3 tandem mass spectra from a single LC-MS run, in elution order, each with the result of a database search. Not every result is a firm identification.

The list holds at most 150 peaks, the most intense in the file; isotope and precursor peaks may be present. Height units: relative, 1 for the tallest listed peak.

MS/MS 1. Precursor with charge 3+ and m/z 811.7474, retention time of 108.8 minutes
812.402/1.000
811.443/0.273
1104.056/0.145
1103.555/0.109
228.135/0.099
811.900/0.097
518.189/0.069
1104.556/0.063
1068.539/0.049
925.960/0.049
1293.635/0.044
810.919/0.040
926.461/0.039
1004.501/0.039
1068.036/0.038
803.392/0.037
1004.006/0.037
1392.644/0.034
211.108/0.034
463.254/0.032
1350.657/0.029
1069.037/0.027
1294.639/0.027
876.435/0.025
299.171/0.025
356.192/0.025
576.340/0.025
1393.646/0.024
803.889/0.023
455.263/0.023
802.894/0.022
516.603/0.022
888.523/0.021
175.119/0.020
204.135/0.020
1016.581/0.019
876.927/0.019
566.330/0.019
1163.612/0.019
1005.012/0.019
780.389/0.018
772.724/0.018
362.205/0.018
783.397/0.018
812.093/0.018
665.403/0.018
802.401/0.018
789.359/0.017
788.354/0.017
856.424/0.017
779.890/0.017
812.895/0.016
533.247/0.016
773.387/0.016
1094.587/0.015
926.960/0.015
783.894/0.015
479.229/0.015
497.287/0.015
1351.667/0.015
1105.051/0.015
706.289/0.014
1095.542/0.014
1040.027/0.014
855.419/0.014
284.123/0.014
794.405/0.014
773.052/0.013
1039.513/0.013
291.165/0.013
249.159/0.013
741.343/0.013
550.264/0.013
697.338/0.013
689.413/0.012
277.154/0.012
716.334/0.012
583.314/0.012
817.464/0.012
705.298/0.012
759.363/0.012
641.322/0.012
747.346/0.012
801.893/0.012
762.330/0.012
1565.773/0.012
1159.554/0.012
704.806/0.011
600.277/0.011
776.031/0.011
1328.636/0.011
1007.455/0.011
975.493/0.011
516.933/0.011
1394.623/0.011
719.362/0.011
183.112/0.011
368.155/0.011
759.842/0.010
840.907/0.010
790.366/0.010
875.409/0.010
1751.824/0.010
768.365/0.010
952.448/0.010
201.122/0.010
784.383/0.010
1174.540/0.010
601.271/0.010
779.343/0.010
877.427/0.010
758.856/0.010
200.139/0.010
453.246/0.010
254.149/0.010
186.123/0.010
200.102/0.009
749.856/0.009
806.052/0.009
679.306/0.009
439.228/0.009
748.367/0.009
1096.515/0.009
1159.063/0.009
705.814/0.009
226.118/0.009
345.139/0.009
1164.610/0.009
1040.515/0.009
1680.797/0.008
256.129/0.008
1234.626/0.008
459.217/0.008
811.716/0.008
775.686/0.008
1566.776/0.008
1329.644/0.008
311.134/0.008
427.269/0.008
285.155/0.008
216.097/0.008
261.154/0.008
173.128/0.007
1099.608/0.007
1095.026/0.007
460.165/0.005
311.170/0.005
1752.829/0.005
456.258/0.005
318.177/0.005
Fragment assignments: 200.102: AGA internal, 200.139: a2, 211.108: b2-NH3, 228.135: b2, 261.154: y2, 285.155: GAGV internal, 299.171: b3, 356.192: b4, 439.228: y7-H2O++, 455.263: K(+57.02)PTA internal, 459.217: ADSK(+57.02) internal, 583.314: b7, 783.397: y13++, 783.894: y13++ isotope, 840.907: y14++, 876.435: y15++, 925.960: y16++, 926.461: y16++ isotope, 926.960: y16++ 2nd isotope, 975.493: y17++, 1004.006: y18++, 1004.501: y18++ isotope, 1007.455: y8-NH3, 1039.513: y19++, 1068.036: y20++, 1068.539: y20++ isotope, 1069.037: y20++ 2nd isotope, 1095.026: y21-NH3++, 1095.542: y9, 1103.555: y21++, 1104.056: y21++ isotope, 1104.556: y21++ 2nd isotope, 1105.051: y21++ 3rd isotope, 1159.063: y22-NH3++, 1293.635: y11, 1294.639: y11 isotope, 1565.773: y13, 1566.776: y13 isotope, 1680.797: y14, 1751.824: y15, 1752.829: y15 isotope
Peptide matches:
  VQAGAGVVADSK(+57.02)PTAEYQETLNK [65%]
  VQAGAGVVADSKPTAEYQETLNK(+57.02) [5%]

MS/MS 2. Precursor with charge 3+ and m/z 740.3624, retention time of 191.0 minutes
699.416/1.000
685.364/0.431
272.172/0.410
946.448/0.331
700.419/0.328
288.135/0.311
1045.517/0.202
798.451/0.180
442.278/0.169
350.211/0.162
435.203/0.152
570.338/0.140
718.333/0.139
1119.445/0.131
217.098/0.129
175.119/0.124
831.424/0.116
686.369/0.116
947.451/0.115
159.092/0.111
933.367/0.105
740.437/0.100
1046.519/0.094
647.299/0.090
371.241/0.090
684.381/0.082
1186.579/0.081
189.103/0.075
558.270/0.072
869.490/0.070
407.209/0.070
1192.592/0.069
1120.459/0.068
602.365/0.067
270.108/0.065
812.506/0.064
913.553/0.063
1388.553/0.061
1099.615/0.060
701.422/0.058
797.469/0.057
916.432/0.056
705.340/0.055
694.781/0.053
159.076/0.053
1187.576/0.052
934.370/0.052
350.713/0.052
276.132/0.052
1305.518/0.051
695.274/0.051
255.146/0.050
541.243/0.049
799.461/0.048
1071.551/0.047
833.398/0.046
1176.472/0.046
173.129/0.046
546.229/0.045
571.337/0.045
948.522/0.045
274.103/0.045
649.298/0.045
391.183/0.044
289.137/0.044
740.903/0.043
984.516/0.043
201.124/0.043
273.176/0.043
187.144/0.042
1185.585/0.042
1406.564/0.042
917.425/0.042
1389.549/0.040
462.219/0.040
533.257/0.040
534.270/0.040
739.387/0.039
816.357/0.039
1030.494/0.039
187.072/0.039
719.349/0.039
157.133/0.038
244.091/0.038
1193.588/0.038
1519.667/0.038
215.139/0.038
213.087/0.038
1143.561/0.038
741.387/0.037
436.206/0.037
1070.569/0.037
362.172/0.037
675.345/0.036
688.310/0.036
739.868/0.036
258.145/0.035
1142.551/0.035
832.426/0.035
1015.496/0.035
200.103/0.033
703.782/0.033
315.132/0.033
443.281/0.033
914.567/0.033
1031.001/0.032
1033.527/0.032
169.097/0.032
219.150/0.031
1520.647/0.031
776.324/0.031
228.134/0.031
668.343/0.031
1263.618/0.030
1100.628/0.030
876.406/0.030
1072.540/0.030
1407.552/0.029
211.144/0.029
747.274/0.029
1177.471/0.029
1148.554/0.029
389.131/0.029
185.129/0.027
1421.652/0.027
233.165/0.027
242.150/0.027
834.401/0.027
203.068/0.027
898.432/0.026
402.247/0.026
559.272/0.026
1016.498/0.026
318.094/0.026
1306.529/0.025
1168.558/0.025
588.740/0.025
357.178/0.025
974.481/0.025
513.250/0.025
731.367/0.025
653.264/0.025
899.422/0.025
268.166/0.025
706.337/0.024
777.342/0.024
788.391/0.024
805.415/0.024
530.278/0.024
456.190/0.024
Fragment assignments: 159.076: b2, 159.092: imm W, 175.119: y1, 274.103: b3, 318.094: DSD internal, 350.211: y6++, 350.713: y6++ isotope, 389.131: ADSD internal, 402.247: y3, 588.740: b10++, 602.365: y5, 653.264: b11++, 694.781: b12-H2O++, 699.416: y6, 700.419: y6 isotope, 701.422: y6 2nd isotope, 703.782: b12++, 812.506: y7, 913.553: y8, 933.367: b8, 934.370: b8 isotope, 1030.494: y17++, 1031.001: y17++ isotope, 1099.615: y10, 1100.628: y10 isotope, 1119.445: b9, 1176.472: b10, 1177.471: b10 isotope, 1305.518: b11, 1306.529: b11 isotope, 1388.553: b12-H2O, 1389.549: b12-H2O isotope, 1406.564: b12, 1519.667: b13
Peptide matches:
  SADSDRDWWGETLPSLVQR at M+1 [90%]
Order taken from the database: S1-A2, S4-W8, S15-L16, V17-Q18

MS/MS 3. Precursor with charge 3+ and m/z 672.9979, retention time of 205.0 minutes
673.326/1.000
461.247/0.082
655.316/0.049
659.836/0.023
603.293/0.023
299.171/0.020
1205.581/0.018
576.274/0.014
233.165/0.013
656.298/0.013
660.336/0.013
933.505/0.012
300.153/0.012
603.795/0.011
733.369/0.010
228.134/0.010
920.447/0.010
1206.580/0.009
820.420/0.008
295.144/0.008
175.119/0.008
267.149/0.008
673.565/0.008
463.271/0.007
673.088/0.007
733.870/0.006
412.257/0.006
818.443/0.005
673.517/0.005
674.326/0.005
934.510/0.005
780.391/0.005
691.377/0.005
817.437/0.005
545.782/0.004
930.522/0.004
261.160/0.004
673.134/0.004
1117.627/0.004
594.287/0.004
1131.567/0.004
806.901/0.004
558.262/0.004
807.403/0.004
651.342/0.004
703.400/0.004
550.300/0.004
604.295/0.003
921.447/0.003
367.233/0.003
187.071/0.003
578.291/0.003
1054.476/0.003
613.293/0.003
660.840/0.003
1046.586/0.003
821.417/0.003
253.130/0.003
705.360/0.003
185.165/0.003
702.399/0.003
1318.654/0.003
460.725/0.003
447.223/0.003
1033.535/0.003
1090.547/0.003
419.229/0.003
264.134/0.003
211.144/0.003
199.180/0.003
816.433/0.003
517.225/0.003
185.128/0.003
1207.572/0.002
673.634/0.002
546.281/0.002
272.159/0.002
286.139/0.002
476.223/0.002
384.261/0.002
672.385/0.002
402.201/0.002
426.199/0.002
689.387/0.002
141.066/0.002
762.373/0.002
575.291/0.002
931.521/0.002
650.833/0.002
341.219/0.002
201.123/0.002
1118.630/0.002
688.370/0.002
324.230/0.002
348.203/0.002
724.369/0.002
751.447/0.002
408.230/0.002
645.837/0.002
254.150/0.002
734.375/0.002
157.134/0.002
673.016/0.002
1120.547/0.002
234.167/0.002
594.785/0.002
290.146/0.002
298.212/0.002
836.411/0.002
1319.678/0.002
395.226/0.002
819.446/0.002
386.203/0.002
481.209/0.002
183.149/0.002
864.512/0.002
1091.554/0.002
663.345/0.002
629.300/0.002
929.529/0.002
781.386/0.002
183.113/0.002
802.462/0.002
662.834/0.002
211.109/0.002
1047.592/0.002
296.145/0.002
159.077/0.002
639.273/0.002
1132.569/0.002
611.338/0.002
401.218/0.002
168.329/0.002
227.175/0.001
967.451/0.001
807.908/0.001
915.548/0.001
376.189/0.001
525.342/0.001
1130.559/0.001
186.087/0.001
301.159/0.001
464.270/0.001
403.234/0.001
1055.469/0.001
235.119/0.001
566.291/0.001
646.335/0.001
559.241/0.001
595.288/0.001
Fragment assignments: none made
Peptide matches: no peptide assigned

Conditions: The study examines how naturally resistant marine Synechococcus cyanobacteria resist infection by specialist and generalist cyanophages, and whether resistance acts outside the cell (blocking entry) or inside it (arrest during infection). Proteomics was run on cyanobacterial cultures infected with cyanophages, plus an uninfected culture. Sample conditions: organism: Synechococcus; treatment: cyanophage infection. Digestion protease: trypsin. MS instrument: Q Exactive | fragmentation: HCD.